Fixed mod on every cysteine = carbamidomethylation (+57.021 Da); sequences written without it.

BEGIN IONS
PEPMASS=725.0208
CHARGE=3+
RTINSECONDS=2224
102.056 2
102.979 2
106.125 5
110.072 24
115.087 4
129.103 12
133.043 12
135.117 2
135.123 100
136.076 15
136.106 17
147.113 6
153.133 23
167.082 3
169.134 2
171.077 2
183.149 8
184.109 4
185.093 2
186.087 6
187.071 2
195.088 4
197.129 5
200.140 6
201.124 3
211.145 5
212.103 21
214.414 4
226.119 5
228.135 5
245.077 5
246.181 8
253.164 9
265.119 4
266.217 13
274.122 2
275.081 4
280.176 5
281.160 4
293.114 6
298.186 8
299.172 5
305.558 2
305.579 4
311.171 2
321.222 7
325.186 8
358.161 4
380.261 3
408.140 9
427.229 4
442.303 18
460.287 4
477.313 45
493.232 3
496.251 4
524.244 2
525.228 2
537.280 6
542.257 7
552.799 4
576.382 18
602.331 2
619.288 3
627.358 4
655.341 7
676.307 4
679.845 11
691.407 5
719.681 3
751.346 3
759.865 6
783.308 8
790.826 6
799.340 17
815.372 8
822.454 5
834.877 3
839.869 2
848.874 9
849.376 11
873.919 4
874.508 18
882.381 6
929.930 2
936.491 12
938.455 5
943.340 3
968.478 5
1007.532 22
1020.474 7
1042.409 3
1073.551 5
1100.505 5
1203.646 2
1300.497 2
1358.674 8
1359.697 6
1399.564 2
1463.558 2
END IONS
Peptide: K(+6)YEDICPSTHNMDVPNIK(+6)
How sure: 99%
Other possibilities: none
Mods: a heavy SILAC label on K1 and a heavy SILAC label on K18
Molecular formula: C80[13C]12H145N25O31S2
Matched intensity: 69%
Backbone bonds with an ion: 14 of 17
Stretches of unproven order: K1-Y2, P7-T9
Assignments: 135.123 y(1)-H2O | 477.313 y(4) | 110.072 imm(H) | 153.133 y(1) | 212.103 int(PN) | 576.382 y(5) | 799.340 b(13)++ | 136.106 y(1)-NH3 | 136.076 imm(Y) | 266.217 y(2) | 133.043 imm(C(cam)) | 936.491 y(8) | 849.376 b(14)++ isotope | 679.845 y(12)++ | 848.874 b(14)++ | 408.140 int(YED) | 325.186 int(PNI) | 815.372 b(6) | 1358.674 y(12) | 298.186 b(2) | 655.341 b(5) | 542.257 b(4) | 790.826 b(13)-NH3++ | 759.865 y(13)++ | 293.114 int(YE) | 537.280 y(9)++ | 200.140 int(NI-CO) | 245.077 int(ED) | 228.135 int(NI) | 280.176 b(2)-H2O | 691.407 y(6) | 822.454 y(7) | 1073.551 y(9) | 1100.505 b(9) | 197.129 int(VP) | 460.287 y(4)-NH3 | 427.229 b(3) | 676.307 b(11)++ | 281.160 b(2)-NH3 | 873.919 y(15)++ | 184.109 int(PN-CO) | 358.161 int(EDI) | 265.119 int(YE-CO) | 619.288 b(10)++ | 751.346 y(13)-NH3++ | 380.261 y(3) | 167.082 int(PS-H2O) | 929.930 y(16)-NH3++ | 102.056 imm(E) | 185.093 int(PS) | 274.122 int(IC) | 839.869 b(14)-H2O++ | 525.228 b(4)-NH3 | 169.134 int(VP-CO) | 524.244 b(4)-H2O | 311.171 int(VPN)

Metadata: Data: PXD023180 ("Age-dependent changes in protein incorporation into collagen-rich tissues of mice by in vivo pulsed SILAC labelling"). In terms of species, the sample is from Mus musculus. Sample conditions: treatment: pulsed SILAC heavy lysine diet. Proteins were proteolysed with trypsin. Fragmentation was done with HCD.